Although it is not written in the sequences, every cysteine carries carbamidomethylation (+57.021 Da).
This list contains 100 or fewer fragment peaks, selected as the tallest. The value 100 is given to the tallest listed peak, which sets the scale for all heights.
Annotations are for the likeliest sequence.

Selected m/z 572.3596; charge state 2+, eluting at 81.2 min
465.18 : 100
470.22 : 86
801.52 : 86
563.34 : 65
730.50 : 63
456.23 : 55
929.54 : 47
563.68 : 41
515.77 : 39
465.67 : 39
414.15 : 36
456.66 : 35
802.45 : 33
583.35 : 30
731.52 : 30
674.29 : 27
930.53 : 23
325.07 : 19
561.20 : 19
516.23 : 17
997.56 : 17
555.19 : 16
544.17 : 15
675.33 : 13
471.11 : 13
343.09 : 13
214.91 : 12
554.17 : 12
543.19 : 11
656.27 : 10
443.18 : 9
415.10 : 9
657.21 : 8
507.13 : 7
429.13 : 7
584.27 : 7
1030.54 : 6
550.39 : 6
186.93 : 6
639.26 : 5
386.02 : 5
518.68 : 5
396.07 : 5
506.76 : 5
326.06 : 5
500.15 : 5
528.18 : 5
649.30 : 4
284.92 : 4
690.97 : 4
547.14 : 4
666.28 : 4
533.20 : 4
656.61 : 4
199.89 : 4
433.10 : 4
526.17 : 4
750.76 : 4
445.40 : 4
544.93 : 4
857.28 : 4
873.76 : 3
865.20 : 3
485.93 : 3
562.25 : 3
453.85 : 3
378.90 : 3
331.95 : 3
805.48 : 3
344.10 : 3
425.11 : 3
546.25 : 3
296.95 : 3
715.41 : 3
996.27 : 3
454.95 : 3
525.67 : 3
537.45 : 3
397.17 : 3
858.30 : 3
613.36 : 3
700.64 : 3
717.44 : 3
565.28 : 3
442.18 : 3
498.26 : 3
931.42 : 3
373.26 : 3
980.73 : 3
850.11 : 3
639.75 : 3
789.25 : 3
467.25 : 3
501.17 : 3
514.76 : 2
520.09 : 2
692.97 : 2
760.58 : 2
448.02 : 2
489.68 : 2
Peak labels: 373.26 (y3 +LLK), 470.22 (y4 +P), 583.35 (y5 +L), 730.50 (y6 +F), 801.52 (y7 +A), 929.54 (y8 +Q), 465.18 (y8++), 1030.54 (y9 +T), 515.77 (y9++), 343.09 (b3 +ITQ), 414.15 (b4 +A), 561.20 (b5 +F), 674.29 (b6 +L), 997.56 (b9 +PLL), 325.07 (b3-H2O), 396.07 (b4-H2O), 543.19 (b5-H2O), 544.17 (b5-NH3), 656.27 (b6-H2O), 563.34 (precursor-H2O++), 415.10 (b4 13C), 471.11 (y4 13C), 562.25 (b5 13C), 584.27 (y5 13C), 675.33 (b6 13C), 731.52 (y6 13C), 802.45 (y7 13C), 930.53 (y8 13C)
Peptide call: ITQAFLPLLK, very high
Calculated mass: 1142.7063 Da
Mass error: -1.5 ppm
Explained intensity: 64%
Backbone bonds with an ion: 8 of 9
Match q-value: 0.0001
Neutral mass: 1142.705 Da
Order taken from the database: none

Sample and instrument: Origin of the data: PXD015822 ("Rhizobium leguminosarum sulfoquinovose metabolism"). The material is from Rhizobium cf. leguminosarum. Sample conditions: material: whole cell lysate; treatment: sulfoquinovose. Protease: trypsin. Which instrument and fragmentation? LTQ Orbitrap Elite and CID. Expect fragment mass errors of up to 0.5 m/z.